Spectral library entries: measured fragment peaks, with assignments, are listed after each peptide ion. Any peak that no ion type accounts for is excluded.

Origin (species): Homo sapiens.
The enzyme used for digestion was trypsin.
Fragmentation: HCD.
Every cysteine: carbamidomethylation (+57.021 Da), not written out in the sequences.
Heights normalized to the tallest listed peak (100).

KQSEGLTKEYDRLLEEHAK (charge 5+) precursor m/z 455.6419
181.109	13	int HA-CO
189.089	17	int SE-CO
199.072	15	int SE-H2O
201.125	17	y2-NH3
209.104	54	int HA
212.139	13	int TK-H2O
217.082	14	int SE
218.151	92	y2
230.151	31	int TK
233.624	32	y4-H2O(2+)
240.135	55	b2-NH3
249.099	16	int EH-H2O
267.110	17	int EH
274.104	13	int SEG
355.209	42	y3
452.235	38	precursor-NH3(5+)
452.436	35	precursor-NH3(5+) isotope
452.638	44	precursor-NH3(5+) 2nd isotope
484.255	13	y4
498.288	15	y8(2+)
513.234	27	b5-NH3
530.260	31	b5
555.795	25	y9(2+)
601.326	16	y15(3+)
613.295	33	y5
626.322	16	b6-NH3
637.332	42	y10(2+)
643.342	26	b6
692.852	31	y11-H2O(2+)
693.344	51	y11-NH3(2+)
701.855	100	y11(2+)
726.377	15	y6
765.909	26	y12(2+)
766.403	34	b13-NH3(2+)
816.427	28	y13(2+)
Posterior probability: 99%

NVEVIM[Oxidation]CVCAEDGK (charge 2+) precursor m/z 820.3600
102.055	22	immonium E
129.102	100	y1-H2O
130.087	18	y1-NH3
133.043	30	immonium C(cam)
147.113	23	y1
186.123	93	a2
204.134	20	y2
214.118	63	b2
319.161	15	y3
326.136	5	b3-NH3
343.161	54	b3
442.228	14	b4
519.241	13	y5
679.266	25	y6
778.335	11	y7
938.370	9	y8
1021.401	15	y9-CH4SO
1085.408	10	y9
1134.485	11	y10-CH4SO
Posterior probability: 99%

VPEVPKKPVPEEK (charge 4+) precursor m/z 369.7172
102.054	16	immonium E
129.102	76	y1-H2O
130.086	11	y1-NH3
147.113	24	y1
169.134	20	a2
197.128	14	b2
251.629	14	y4(2+)
258.145	11	y2-H2O
276.155	29	y2
326.172	33	b3
349.689	20	y6(2+)
354.249	26	int PKK
356.146	14	int PEE
413.738	9	y7(2+)
438.274	15	b8(2+)
459.597	72	y12(3+)
502.250	100	y4
526.310	27	y9(2+)
575.851	9	y10(2+)
601.325	7	y5
640.378	16	y11(2+)
698.373	50	y6
826.483	9	y7
Posterior probability: 99%

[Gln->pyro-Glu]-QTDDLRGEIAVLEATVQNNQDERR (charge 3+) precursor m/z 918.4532
101.071	30	immonium Q
112.087	23	immonium R-NH3
175.119	76	y1
230.634	83	y3(2+)
331.219	32	y2
443.139	40	b4
541.759	26	b10(2+)
579.783	22	y9(2+)
665.821	66	y11(2+)
712.325	27	b6
786.885	26	y13(2+)
809.416	63	y21(3+)
871.939	28	y15(2+)
898.389	38	b8
912.455	35	precursor-H2O(3+)
912.777	61	precursor-NH3(3+)
914.401	25	y7-NH3
928.479	33	y16(2+)
1011.468	38	b9
1021.517	83	y18(2+)
1042.474	36	y8-NH3
1082.509	83	b10
1181.578	100	b11
1294.650	36	b12
1423.707	28	b13
Posterior probability: 99%

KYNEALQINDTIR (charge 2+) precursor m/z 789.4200
101.071	39	immonium Q
102.055	26	immonium E
129.112	10	immonium R
136.076	79	immonium Y
158.092	18	y1-NH3
175.119	100	y1
389.250	49	y3
472.256	45	b8-NH3(2+)
618.316	23	y5
731.405	34	y6
842.435	21	y7-NH3
859.468	41	y7
972.549	59	y8
1043.583	51	y9
1172.612	26	y10
1286.668	44	y11
Posterior probability: 99%

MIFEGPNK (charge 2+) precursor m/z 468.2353
102.055	5	immonium E
104.053	28	immonium M
120.081	22	immonium F
127.087	6	int GP-CO
129.102	21	y1-H2O
130.086	9	y1-NH3
147.113	14	y1
155.081	5	int GP
212.103	5	int PN
217.137	100	a2
244.130	4	y2-NH3
245.132	15	b2
249.123	4	int FE-CO
261.156	6	y2
269.124	4	int GPN
277.118	3	int FE
334.141	3	int FEG
341.181	5	y3-NH3
358.209	12	y3
398.205	4	y4-NH3
415.229	39	y4
526.262	6	y5-H2O
544.274	14	y5
674.312	3	y6-NH3
691.341	68	y6
804.426	15	y7
Posterior probability: 99%